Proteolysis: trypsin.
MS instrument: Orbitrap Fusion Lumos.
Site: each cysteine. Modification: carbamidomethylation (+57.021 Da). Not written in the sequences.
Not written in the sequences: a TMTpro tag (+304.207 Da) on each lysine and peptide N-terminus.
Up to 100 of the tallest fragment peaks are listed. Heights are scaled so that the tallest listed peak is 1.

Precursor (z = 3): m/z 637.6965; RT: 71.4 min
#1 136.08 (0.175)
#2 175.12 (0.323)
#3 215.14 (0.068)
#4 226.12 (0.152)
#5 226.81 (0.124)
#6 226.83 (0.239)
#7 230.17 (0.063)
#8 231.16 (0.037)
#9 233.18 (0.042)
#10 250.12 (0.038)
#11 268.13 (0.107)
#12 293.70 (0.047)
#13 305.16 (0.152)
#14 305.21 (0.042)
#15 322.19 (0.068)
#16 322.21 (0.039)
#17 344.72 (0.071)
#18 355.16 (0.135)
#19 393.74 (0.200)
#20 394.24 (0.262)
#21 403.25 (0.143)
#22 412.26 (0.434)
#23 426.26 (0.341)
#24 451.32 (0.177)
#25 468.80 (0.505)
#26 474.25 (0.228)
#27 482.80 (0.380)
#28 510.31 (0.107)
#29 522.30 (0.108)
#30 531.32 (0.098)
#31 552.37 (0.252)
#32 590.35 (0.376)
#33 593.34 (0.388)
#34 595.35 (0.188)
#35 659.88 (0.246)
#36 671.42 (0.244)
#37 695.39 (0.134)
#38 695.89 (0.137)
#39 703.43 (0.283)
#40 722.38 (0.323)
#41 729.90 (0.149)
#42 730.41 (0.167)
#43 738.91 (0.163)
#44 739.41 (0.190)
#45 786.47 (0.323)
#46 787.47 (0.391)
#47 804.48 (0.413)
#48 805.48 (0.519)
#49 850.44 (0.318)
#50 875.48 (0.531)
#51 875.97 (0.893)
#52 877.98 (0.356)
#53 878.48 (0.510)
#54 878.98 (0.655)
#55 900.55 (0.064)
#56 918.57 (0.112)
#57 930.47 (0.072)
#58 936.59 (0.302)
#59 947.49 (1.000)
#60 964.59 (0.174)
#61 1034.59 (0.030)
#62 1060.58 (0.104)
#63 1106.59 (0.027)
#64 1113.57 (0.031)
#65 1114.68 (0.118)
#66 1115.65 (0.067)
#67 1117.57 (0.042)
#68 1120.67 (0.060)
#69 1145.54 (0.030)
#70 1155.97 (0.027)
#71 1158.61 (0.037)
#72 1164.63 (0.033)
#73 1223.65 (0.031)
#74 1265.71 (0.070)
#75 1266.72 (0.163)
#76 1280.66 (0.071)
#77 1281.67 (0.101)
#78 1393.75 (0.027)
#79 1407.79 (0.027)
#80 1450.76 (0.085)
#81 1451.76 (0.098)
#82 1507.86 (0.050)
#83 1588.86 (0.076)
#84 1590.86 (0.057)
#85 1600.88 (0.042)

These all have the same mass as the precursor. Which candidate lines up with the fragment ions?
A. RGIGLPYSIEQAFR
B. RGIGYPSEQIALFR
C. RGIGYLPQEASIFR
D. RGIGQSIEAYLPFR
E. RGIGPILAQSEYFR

Answer: C
b and y ions matched: 11 for A, 12 for B, 23 for C, 9 for D and 8 for E.

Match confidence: 0.99
Peak labels:
y8	947.49
y5	593.34
b6²⁺	482.80
b5²⁺	426.26
y1	175.12
y6	722.38
y7	850.44
a6	936.59
b9²⁺	659.88
b4-NH3	671.42
y8²⁺	474.25
b11²⁺ 13C	739.41
b8²⁺	595.35
immonium Y	136.08
b6	964.59
b11-H2O²⁺ 13C	730.41
b11²⁺	738.91
y2-NH3	305.16
b11-H2O²⁺	729.90
b10²⁺ 13C	695.89
internal PQE	355.16
b10²⁺	695.39
y4	522.30
y9	1060.58
y11 13C	1281.67
y13 13C	1451.76
b7²⁺	531.32
y13	1450.76
y8-NH3	930.47
b4²⁺	344.72
y11	1280.66
y2	322.19
tag ion	305.21
b1²⁺	231.16
y10	1223.65
y12	1393.75